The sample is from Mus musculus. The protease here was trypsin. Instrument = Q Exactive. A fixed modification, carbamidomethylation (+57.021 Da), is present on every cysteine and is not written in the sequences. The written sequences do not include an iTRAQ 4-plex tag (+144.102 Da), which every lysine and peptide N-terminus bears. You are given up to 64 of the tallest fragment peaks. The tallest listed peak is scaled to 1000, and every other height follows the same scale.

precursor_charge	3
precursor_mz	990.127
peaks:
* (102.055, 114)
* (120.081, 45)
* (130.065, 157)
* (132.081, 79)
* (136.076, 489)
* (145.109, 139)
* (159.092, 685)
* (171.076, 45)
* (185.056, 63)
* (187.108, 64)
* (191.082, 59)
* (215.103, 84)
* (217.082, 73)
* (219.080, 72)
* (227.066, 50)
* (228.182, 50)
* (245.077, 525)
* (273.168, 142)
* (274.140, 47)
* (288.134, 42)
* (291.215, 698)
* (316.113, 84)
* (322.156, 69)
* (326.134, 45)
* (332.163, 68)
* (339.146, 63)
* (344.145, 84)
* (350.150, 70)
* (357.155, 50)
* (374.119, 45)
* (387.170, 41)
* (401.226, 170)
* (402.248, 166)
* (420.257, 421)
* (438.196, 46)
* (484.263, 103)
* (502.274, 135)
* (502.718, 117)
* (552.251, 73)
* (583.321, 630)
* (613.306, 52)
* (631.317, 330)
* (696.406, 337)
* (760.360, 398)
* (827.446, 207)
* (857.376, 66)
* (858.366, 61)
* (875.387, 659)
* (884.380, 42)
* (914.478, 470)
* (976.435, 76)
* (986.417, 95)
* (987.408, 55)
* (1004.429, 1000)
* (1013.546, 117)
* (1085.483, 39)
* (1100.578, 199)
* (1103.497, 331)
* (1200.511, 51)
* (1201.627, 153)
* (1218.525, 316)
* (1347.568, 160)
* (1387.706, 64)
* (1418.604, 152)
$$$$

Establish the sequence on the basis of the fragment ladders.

For precursor m/z 990.127 and charge 3+: neutral mass 2967.359 Da.

Series: y; read from: C-terminus; start: water plus a proton (19.018):
y1 291.215: +272.197 = K(+144.10)
y2 420.257: +129.042 = E
y3 583.321: +163.064 = Y
y4 696.406: +113.085 = L/I
y5 827.446: +131.040 = M
y6 914.478: +87.032 = S
y7 1013.546: +99.068 = V
y8 1100.578: +87.032 = S
y9 1201.627: +101.049 = T
y10 1387.706: +186.079 = W
Interval from the last y ion to the full peptide (MH+): 1580.66 = unidentified residues

The b-ion series, read from the N-terminus, with a start of 1.007 (one proton):
b1 273.168: +272.161 = Q with the terminal +144.10
b2 401.226: +128.058 = Q
b3 502.274: +101.048 = T
b4 631.317: +129.043 = E
b5 760.360: +129.043 = E
b6 875.387: +115.027 = D
b7 1004.429: +129.042 = E
b8 1103.497: +99.068 = V
b9 1218.525: +115.028 = D
b10 1347.568: +129.043 = E
b11 1418.604: +71.036 = A

The complement of y 1387.706 lies 163.06 from b 1418.604: Y

Result: QQTEEDEVDEAYWTSVSMLYEK, 2967.358 Da (calculated). Telling L from I takes more than these masses.

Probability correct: 0.99
Explained peaks: 291.215 = y1 | 420.257 = y2 | 583.321 = y3 | 696.406 = y4 | 827.446 = y5 | 914.478 = y6 | 1013.546 = y7 | 1100.578 = y8 | 1201.627 = y9 | 1387.706 = y10 | 273.168 = b1 | 401.226 = b2 | 502.274 = b3 | 631.317 = b4 | 760.360 = b5 | 875.387 = b6 | 1004.429 = b7 | 1103.497 = b8 | 1218.525 = b9 | 1347.568 = b10 | 1418.604 = b11 | 402.248 = y2-H2O | 484.263 = b3-H2O | 613.306 = b4-H2O | 857.376 = b6-H2O | 858.366 = b6-NH3 | 986.417 = b7-H2O | 987.408 = b7-NH3 | 1085.483 = b8-H2O | 1200.511 = b9-H2O | 976.435 = a7 | 187.108 = internal-SV | 215.103 = internal-VD | 217.082 = internal-ED-CO | 219.080 = internal-SM | 227.066 = internal-ED-H2O | 245.077 = internal-ED | 274.140 = internal-SVS | 288.134 = internal-WT | 316.113 = internal-DEA | 322.156 = internal-YW-CO | 326.134 = internal-DEV-H2O | 332.163 = internal-SML | 344.145 = internal-DEV | 350.150 = internal-YW | 374.119 = internal-EED | 102.055 = imm. E | 136.076 = imm. Y | 159.092 = imm. W | 145.109 = cleaved tag